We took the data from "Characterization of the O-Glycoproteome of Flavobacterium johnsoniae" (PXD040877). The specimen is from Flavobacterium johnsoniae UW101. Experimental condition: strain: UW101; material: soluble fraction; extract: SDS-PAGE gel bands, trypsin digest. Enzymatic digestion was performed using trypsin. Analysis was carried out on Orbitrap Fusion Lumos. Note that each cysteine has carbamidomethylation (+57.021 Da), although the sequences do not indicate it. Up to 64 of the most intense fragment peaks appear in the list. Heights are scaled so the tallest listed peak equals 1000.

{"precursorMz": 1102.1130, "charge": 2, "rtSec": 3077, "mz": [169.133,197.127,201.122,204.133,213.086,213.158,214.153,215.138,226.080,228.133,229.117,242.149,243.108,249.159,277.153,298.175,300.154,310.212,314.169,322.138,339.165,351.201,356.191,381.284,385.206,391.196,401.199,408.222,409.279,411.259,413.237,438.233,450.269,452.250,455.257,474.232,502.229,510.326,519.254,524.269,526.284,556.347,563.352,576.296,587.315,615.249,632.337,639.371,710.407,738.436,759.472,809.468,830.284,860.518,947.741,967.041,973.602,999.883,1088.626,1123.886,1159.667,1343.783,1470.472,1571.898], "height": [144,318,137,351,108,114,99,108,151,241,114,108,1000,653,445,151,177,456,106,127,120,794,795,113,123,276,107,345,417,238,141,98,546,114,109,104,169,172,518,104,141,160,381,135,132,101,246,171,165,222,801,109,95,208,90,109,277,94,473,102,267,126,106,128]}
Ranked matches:
#1 YINQIVEALADLTPVIVFGK - 0.99
Theoretical neutral mass: 2202.2300 Da; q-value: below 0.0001; Organism: Flavobacterium johnsoniae
Interpreted peaks:
169.133 int(PV-28)
197.127 int(PV)
201.122 int(VE-28)
204.133 y2
213.158 int(IV)
214.153 int(QI-28)
215.138 int(LT)
228.133 int(IN)
229.117 int(VE)
242.149 int(QI)
243.108 int(NQ)
249.159 a2
277.153 b2
298.175 int(TPV)
300.154 int(VEA)
310.212 int(PVI)
314.169 int(EAL)
351.201 y3
356.191 int(INQ)
385.206 int(EALA)
391.196 b3
401.199 int(ADLT)
409.279 int(PVIV)
411.259 int(LTPV)
413.237 int(IVEA)
450.269 y4
455.257 int(NQIV)
502.229 b4-17
519.254 b4
556.347 int(PVIVF)
563.352 y5
632.337 b5
759.472 y7
860.518 y8
973.602 y9
1088.626 y10
1159.667 y11
1343.783 y13
1571.898 y15